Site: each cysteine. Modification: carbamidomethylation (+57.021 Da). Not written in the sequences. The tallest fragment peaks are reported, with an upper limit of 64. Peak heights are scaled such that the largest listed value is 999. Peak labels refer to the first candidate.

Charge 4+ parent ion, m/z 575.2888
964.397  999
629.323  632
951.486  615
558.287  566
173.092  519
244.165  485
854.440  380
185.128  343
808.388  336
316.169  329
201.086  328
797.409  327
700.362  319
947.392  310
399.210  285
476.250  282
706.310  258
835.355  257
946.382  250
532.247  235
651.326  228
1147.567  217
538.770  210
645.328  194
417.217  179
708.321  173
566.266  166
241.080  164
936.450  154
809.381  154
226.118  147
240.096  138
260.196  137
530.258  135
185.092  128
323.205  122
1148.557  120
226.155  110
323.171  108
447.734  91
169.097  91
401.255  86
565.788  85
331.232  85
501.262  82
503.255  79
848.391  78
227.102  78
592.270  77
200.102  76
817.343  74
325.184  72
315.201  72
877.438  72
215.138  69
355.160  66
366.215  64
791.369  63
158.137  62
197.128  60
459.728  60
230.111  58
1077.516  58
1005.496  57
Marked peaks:
  629.323 y7
  951.486 y11
  558.287 y6
  173.092 a2
  244.165 y2
  854.440 y10
  201.086 b2
  797.409 y9
  700.362 y8
  399.210 y9++
  476.250 y11++
  538.770 y13-NH3++
  226.118 int(APG)
  530.258 b10-H2O++
  323.205 int(PPK)
  226.155 y2-H2O
  323.171 int(APGP)
  169.097 int(AP)
  501.262 y5
  503.255 y12-NH3++
  227.102 int(EP)
  200.102 int(QA)
  315.201 y3
  355.160 int(PEQ)
  1077.516 b10
  1005.496 y12-NH3
Proposed peptides:
- AEPPKAPEQEQAAPGPAAGGEAPK [90%]
Calculated mass: 2297.1288 Da; Precursor mass error: -1.2 ppm; Protein match: Brain abundant membrane attached signal protein 1 (BASP1, H9ERL9); Location: 98-121; Protein's organism: Macaca mulatta; Neutral mass: 2297.126 Da; Order not shown by the fragments: A1-E2, P3-E10, Q11-A13, G20-E21, P23-K24

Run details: The study's record names Macaca mulatta and Rattus norvegicus. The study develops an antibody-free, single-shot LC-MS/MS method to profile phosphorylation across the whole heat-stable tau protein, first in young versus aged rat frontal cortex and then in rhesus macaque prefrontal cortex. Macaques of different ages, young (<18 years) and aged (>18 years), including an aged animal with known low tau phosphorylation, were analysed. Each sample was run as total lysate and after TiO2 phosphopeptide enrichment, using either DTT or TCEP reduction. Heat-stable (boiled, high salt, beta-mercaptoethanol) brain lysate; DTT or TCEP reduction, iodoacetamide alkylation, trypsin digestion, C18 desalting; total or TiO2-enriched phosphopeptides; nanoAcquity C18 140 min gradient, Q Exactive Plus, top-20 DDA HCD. Sample conditions: material: dorsolateral prefrontal cortex; time: 19.5 years of age; age group: aged, low tau phosphorylation; extract: heat-stable fraction, total lysate (unenriched). Protease for the digest: trypsin.